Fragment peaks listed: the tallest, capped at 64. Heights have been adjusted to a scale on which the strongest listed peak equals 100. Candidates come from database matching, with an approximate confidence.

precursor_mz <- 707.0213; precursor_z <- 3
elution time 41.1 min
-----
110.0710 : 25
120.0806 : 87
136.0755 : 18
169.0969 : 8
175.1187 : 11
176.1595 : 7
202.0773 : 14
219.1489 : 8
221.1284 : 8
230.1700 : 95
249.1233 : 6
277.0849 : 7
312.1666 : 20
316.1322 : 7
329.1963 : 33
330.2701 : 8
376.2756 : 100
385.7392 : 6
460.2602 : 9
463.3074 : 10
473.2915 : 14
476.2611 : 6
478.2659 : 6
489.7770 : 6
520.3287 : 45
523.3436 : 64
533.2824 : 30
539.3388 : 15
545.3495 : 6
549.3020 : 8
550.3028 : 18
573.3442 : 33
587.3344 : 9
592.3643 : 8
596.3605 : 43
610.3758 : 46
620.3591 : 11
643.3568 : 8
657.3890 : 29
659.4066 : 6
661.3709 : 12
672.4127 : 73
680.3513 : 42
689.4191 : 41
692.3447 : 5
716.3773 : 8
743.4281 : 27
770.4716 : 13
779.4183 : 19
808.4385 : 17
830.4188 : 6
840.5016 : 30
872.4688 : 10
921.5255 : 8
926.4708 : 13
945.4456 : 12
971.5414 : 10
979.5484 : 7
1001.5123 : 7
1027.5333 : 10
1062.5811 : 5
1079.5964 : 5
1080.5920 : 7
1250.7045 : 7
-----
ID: DK[+229.1629]NENDFTFVFGFPGR, 0.99
Modified residues: a TMT 6/10/11-plex tag on K2 | Calculated monoisotopic mass: 2118.0373 Da | Intensity explained: 31% | Bonds covered: 12 of 15 | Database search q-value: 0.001 | Order taken from the database: D1-K2, T8-F9, P14-G15
Labelled peaks:
m/z 175.1187: y1
m/z 329.1963: y3
m/z 476.2611: y4
m/z 533.2824: y5
m/z 680.3513: y6
m/z 779.4183: y7
m/z 1027.5333: y9
m/z 473.2915: b2
m/z 587.3344: b3
m/z 716.3773: b4
m/z 830.4188: b5
m/z 945.4456: b6
m/z 312.1666: y3-NH3
m/z 120.0806: F immonium
m/z 230.1700: intact tag

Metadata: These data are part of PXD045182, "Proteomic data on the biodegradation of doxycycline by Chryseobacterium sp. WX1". The sample was obtained from Chryseobacterium sp. P567. The sample: strain: WX1; material: cells; time: 24 h; medium: doxycycline degradation medium. The protease here was trypsin. Instrument and fragmentation method: Orbitrap Exploris 480, HCD.